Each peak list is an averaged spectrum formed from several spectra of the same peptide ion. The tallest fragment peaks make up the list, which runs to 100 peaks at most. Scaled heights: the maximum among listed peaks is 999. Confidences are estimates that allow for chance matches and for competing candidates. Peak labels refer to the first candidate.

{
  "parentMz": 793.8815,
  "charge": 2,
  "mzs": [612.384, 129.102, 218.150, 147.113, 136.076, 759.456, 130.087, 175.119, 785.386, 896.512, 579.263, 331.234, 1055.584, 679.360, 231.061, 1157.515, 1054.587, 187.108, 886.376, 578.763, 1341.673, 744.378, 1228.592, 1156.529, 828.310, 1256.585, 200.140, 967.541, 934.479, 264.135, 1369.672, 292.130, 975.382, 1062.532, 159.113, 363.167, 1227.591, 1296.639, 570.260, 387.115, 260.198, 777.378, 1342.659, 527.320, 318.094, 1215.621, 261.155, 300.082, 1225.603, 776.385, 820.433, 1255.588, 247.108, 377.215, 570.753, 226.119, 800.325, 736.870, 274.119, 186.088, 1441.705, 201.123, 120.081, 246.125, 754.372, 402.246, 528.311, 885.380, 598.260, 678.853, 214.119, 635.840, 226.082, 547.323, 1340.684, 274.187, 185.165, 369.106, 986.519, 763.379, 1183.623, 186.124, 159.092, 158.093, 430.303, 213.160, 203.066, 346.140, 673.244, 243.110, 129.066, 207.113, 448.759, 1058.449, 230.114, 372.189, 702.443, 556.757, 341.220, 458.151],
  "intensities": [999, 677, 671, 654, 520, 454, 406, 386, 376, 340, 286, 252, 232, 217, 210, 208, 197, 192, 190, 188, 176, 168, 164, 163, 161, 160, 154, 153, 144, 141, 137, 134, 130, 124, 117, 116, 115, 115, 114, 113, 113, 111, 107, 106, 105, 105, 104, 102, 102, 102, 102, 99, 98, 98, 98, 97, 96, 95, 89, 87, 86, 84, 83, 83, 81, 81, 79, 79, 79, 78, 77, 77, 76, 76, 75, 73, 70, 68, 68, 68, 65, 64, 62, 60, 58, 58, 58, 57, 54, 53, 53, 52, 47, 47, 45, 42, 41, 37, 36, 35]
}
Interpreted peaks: 175.119 = y1 | 274.187 = y2 | 402.246 = y3 | 612.384 = y5 | 759.456 = y6 | 896.512 = y7 | 448.759 = y7^2 | 967.541 = y8 | 1054.587 = y9 | 678.853 = y12^2 | 231.061 = b2 | 318.094 = b3 | 828.310 = b8 | 975.382 = b9 | 158.093 = y1-NH3 | 300.082 = b3-H2O | 387.115 = b4-H2O | 673.244 = b7-H2O | 203.066 = a2 | 800.325 = a8 | 341.220 = LQV internal | 120.081 = immonium F | 1055.584 = y9+i
Sequences that fit:
#1 DDSSQSAHFPLQVR: 99%
Modified residues: none
Monoisotopic mass: 1585.7485 Da
Intensity explained: 28%
Protein match: Protein FimG (fimG, P08190)
Protein's organism: Escherichia coli
Order not shown by the fragments: S4-Q5, P10-L11

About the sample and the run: The biological material was derived from Escherichia coli. Fragmented using HCD.